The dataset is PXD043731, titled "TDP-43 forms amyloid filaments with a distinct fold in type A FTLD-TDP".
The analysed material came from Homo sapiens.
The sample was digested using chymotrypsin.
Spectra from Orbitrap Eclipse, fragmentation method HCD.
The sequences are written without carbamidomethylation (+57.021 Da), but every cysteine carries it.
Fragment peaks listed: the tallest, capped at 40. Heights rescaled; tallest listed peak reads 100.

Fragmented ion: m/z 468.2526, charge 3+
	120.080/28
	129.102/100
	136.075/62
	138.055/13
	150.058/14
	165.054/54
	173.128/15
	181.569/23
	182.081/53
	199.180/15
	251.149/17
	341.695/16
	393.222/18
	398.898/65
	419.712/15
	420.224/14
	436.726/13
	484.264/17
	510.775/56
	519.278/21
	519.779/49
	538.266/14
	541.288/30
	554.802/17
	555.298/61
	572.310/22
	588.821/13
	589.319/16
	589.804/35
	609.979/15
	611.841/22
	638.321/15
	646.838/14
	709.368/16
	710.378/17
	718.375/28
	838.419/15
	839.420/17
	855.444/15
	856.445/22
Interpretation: SLRSQHEKAALY, confident
PTMs: none | Elemental formula: C61H99N19O19 | Monoisotopic mass: 1401.7365 Da | Precursor error: -0.3 ppm | Protein: Cell division cycle protein 23 homolog (CDC23, Q9UJX2) | Residues: 342-353 | Protein's organism: Homo sapiens | Precursor neutral mass: 1401.736 Da | Order not fixed by the main ion series: S1-Q5, K8-A9
Annotated peaks:
136.075  imm(Y)
173.128  a2
182.081  y1
419.712  b7 2+
519.278  b9 2+
554.802  b10 2+
572.310  b5
709.368  b6
838.419  b7